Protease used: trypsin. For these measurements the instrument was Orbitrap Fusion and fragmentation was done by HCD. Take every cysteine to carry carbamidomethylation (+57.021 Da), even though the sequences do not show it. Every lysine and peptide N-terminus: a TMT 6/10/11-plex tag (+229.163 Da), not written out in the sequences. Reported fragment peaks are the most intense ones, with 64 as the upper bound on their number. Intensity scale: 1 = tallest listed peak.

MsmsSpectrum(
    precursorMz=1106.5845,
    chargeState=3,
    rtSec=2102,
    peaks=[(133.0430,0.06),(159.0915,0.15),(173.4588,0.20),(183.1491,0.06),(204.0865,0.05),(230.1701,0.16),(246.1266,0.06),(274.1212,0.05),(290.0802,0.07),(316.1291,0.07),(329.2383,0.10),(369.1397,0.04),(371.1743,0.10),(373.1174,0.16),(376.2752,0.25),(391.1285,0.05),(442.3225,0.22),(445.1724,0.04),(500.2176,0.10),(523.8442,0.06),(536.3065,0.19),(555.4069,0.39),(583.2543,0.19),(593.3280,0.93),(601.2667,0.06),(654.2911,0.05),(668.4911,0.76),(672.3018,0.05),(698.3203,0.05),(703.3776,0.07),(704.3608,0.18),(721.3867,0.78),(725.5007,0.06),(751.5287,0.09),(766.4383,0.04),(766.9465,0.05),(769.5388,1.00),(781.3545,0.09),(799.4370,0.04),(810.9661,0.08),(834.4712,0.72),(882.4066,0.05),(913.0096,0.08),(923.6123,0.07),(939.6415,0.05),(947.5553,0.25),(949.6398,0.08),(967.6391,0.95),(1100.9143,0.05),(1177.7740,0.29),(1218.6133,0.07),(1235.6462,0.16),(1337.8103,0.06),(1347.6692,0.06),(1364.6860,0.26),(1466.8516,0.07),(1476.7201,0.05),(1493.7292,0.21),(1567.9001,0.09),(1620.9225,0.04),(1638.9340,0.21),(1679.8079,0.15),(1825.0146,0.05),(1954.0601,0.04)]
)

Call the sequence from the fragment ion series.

For the precursor at m/z 1106.5845 in charge state 3+, the neutral mass is 3316.732 Da.

y series, reading in from the C-terminus, initial value water plus a proton (19.018):
y1 376.2752: +357.2574 = K(+229.16)
y2 536.3065: +160.0313 = C(+57.02)
y3 593.3280: +57.0215 = G
y4 721.3867: +128.0587 = Q
y5 834.4712: +113.0845 = L/I
y6 947.5553: +113.0841 = L/I
y8 1235.6462: +288.0909 = a gap, perhaps C(+57.02) + Q
y9 1364.6860: +129.0398 = E
y10 1493.7292: +129.0432 = E
y11 1679.8079: +186.0787 = W
Last y ion to MH+: 1637.93 = a stretch of undetermined residues

Starting from a proton (1.007), the b series reads from the N-terminus:
b1 329.2383: +328.2310 = V with the terminal +229.16
b2 442.3225: +113.0842 = L/I
b3 555.4069: +113.0844 = L/I
b4 668.4911: +113.0842 = L/I
b5 769.5388: +101.0477 = T
b7 967.6391: +198.1003 = a gap, perhaps P + T
b9 1177.7740: +210.1349 = a gap, perhaps L/I + P
b10 1337.8103: +160.0363 = C(+57.02)
b11 1466.8516: +129.0413 = E
b12 1567.9001: +101.0485 = T
b13 1638.9340: +71.0339 = A
b14 1825.0146: +186.0806 = W
b15 1954.0601: +129.0455 = E

The steps fix VLLLT[gap 198.1003][gap 210.1349]CETAWEE[gap 288.0909]LLQGCK, where a mass stands for residues that they leave open. L is written for L/I.

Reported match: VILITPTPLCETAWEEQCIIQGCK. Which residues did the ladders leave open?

198.1003: PT, 198.100 by calculation
210.1349: PL, 210.137 by calculation
288.0909: QC[Carbamidomethyl], 288.089 by calculation
Its calculated mass is 3316.728 Da, and the precursor gives 3316.732.

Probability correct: 99%
Labelled peaks: 133.04 is immonium C(cam); 159.09 is immonium W; 230.17 is intact tag; 246.13 is int LC-CO; 274.12 is int LC; 290.08 is int CE; 316.13 is int WE; 329.24 is b(1)+; 371.17 is int PLC; 373.12 is int CET-H2O; 376.28 is y(1)+; 391.13 is int CET; 442.32 is b(2)+; 445.17 is int WEE; 500.22 is int PLCE; 536.31 is y(2)+; 555.41 is b(3)+; 593.33 is y(3)+; 601.27 is int PLCET; 668.49 is b(4)+; 672.30 is int PLCETA; 698.32 is int PTPLCE; 703.38 is y(4)-H2O+; 704.36 is y(4)-NH3+; 721.39 is y(4)+; 751.53 is b(5)-H2O+; 769.54 is b(5)+; 834.47 is y(5)+; 939.64 is a(7)+; 947.56 is y(6)+; 967.64 is b(7)+; 1100.91 is precursor-NH3+++; 1177.77 is b(9)+; 1218.61 is y(8)-NH3+; 1235.65 is y(8)+; 1337.81 is b(10)+; 1347.67 is y(9)-NH3+; 1364.69 is y(9)+; 1466.85 is b(11)+; 1493.73 is y(10)+; 1567.90 is b(12)+; 1620.92 is b(13)-H2O+; 1638.93 is b(13)+; 1679.81 is y(11)+; 1825.01 is b(14)+; 1954.06 is b(15)+